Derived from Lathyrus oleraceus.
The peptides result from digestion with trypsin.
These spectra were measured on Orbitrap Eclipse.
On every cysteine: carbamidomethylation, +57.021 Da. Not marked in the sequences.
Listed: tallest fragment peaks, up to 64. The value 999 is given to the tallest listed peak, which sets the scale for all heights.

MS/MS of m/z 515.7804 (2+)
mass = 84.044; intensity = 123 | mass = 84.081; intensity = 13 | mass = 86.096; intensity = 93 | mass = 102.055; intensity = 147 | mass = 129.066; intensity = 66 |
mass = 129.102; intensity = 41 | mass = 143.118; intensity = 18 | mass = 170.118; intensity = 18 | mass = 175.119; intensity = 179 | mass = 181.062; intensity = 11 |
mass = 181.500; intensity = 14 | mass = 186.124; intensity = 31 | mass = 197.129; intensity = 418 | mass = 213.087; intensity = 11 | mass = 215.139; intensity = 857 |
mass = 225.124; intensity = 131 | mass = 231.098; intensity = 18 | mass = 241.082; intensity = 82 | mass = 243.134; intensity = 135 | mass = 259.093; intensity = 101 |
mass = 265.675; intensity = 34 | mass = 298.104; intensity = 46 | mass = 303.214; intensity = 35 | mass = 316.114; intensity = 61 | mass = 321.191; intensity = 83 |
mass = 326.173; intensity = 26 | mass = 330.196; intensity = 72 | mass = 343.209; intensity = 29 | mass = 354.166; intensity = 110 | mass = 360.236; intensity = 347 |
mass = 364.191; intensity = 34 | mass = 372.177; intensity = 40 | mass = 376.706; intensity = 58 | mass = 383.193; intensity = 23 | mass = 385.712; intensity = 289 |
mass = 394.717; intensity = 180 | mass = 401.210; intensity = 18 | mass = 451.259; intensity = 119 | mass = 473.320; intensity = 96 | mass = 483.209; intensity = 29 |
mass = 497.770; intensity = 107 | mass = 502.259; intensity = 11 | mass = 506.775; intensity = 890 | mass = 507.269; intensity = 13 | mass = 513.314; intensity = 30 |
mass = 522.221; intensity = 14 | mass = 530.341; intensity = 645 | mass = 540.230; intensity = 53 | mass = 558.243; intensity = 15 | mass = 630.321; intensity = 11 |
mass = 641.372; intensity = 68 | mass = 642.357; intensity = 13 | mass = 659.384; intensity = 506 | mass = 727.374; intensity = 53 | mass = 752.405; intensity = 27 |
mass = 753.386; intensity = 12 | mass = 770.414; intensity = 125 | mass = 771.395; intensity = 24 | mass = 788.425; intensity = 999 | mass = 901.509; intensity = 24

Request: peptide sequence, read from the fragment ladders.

The neutral mass of the precursor (m/z 515.7804, 2+) is 1029.546 Da.

From the C-terminus, the y series, with water plus one proton (19.018) as its origin:
y1 175.119: +156.101 = R
y2 303.214: +128.095 = K
y3 360.236: +57.022 = G
y4 473.320: +113.084 = L/I
y5 530.341: +57.021 = G
y6 659.384: +129.043 = E
y7 788.425: +129.041 = E
y8 901.509: +113.084 = L/I
What remains between the final y ion and the whole peptide (MH+)? 129.04 = E

b series, read from the N-terminus, beginning at a proton (1.007):
b2 243.134: +242.127 = a gap that fits E + L/I, or K + N (order open)
b3 372.177: +129.043 = E
b 558.243: +186.066 = a gap that fits W, or A + D, or E + G (order open)

The peptide assignment is EIEEGIGKR, for which the calculated mass is 1029.545 Da. Telling L from I takes more than these masses.

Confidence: confident
Fragment ions: 788.425 is y(7), 506.775 is p-H2O++, 215.139 is a(2), 530.341 is y(5), 659.384 is y(6), 360.236 is y(3), 385.712 is y(7)-H2O++, 394.717 is y(7)++, 175.119 is y(1), 102.055 is a(1), 243.134 is b(2), 225.124 is b(2)-H2O, 770.414 is y(7)-H2O, 84.044 is imm E-H2O, 451.259 is y(8)++, 354.166 is b(3)-H2O, 259.093 is int(EE), 473.320 is y(4), 86.096 is imm L/I, 321.191 is y(6)-H2O++, 241.082 is int(EE-H2O), 330.196 is y(6)++, 641.372 is y(6)-H2O, 316.114 is int(EEG), 540.230 is b(5)-H2O, 298.104 is int(EEG-H2O), 372.177 is b(3), 303.214 is y(2), 265.675 is y(5)++, 186.124 is int(GK), 513.314 is y(5)-NH3, 343.209 is y(3)-NH3, 483.209 is b(4)-H2O, 771.395 is y(7)-NH3, 901.509 is y(8), 231.098 is int(EE-CO), 558.243 is b(5), 507.269 is p-NH3++, 84.081 is imm K-NH3, 642.357 is y(6)-NH3